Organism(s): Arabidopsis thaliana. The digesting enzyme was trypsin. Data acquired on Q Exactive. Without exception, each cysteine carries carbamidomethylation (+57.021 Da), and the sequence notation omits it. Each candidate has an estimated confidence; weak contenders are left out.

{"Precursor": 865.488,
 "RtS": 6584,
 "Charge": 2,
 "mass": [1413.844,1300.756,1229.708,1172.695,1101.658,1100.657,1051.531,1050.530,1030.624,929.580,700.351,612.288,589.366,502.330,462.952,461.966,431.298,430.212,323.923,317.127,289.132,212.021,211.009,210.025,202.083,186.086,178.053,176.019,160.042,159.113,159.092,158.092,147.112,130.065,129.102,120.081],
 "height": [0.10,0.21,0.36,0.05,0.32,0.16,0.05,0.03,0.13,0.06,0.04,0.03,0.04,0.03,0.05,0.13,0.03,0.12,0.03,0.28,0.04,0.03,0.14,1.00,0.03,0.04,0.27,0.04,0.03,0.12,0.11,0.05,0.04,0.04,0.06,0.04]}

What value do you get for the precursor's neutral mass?
The m/z less the proton mass (1.00728), all multiplied by 2, is 1728.961 Da.

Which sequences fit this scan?
NAMLAGAATGAVLSAVGKK (prob. 0.99)

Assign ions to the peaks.
147.112,y1+ +K
431.298,y4+ +VGK
502.330,y5+ +A
589.366,y6+ +S
929.580,y10+
1030.624,y11+ +T
1101.658,y12+ +A
1172.695,y13+ +A
1229.708,y14+ +G
1300.756,y15+ +A
1413.844,y16+ +L
186.086,b2+ +NA
317.127,b3+ +M
430.212,b4+ +L
700.351,b8+
129.102,y1-H2O+
612.288,b7-NH3+
158.092,a2+
289.132,a3+